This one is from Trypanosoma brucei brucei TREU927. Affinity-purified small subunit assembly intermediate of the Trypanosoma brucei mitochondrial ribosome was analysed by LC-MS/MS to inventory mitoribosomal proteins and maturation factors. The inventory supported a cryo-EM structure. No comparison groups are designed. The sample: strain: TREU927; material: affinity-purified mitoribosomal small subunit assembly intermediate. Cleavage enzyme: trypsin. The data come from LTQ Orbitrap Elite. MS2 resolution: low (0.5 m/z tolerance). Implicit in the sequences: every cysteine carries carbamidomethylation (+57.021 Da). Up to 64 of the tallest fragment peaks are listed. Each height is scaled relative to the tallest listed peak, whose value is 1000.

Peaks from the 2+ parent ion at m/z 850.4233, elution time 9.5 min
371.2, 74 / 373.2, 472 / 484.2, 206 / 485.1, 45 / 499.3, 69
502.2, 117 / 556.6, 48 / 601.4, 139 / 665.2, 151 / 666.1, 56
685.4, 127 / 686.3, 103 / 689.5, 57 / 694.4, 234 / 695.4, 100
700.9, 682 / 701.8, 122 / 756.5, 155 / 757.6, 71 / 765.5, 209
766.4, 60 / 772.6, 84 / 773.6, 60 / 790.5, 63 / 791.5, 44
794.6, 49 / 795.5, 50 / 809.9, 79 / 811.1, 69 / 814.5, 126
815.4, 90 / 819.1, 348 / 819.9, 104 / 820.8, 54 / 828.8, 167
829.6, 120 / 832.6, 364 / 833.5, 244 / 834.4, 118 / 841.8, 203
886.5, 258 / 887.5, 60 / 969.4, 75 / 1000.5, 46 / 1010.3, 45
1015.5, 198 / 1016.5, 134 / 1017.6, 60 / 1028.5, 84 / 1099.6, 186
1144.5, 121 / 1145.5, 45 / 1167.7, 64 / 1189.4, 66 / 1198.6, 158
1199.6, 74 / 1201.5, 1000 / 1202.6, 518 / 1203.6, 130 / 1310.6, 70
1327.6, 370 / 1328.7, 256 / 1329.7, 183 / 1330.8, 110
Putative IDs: {"AVEAKGEEGEVVEPEK": 0.99}
Modified residues: none
Formula: C72H118N18O29
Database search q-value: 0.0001
Source protein: RNA-editing complex protein MP81 (25N14.30, Q586L9)
Species: Trypanosoma brucei
Peaks accounted for: 373.2 is y3, 502.2 is y4, 886.5 is y8, 1015.5 is y9, 1144.5 is y10, 1201.5 is y11, 700.9 is y13 2+, 765.5 is y14 2+, 371.2 is b4, 499.3 is b5, 685.4 is b7, 814.5 is b8, 1000.5 is b10, 1099.6 is b11, 1198.6 is b12, 1327.6 is b13, 484.2 is y4-H2O, 756.5 is y14-H2O 2+, 1310.6 is b13-NH3, 601.4 is y5 or y11 2+, 841.8 is precursor-H2O 2+, 887.5 is y8 isotope, 1016.5 is y9 isotope, 1145.5 is y10 isotope, 1199.6 is b12 isotope, 1202.6 is y11 isotope, 1328.7 is b13 isotope